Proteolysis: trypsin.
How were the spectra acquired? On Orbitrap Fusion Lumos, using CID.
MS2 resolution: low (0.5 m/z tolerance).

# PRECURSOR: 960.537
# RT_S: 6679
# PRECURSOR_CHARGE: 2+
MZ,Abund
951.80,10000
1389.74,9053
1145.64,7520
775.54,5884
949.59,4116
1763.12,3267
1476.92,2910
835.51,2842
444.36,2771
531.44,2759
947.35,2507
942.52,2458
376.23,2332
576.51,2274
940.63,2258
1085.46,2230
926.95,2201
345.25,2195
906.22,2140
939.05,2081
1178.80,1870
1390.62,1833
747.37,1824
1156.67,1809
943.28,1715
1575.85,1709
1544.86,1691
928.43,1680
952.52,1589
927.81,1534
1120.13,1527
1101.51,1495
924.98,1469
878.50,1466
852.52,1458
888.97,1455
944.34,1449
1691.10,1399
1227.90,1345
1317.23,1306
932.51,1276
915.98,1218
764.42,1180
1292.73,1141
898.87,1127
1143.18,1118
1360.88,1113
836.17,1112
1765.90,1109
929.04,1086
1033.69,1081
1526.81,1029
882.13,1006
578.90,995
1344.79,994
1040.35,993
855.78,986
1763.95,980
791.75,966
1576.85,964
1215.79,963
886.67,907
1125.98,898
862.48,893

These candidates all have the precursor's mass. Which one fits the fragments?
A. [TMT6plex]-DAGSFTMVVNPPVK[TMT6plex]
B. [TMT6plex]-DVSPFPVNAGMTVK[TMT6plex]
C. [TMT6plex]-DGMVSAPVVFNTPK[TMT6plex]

(B)
Matched b and y ions stand at 7 for A, 18 for B and 7 for C.

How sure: 0.99
Fragment annotation:
b1 345.25
y1 376.23
b2 444.36
b3 531.44
y3 576.51
a5 or y5-17 747.37
y5 764.42
b5 775.54
y6 835.51
y7-17 932.51
y7 949.59
prec-18(2+) 951.80
b8 1085.46
y9 1145.64
b9 1156.67
y10 1292.73
b11 1344.79
y11 1389.74
y11 iso1 1390.62
y12 1476.92
b13-18 1526.81
b13 1544.86
y13 1575.85
y13 iso1 1576.85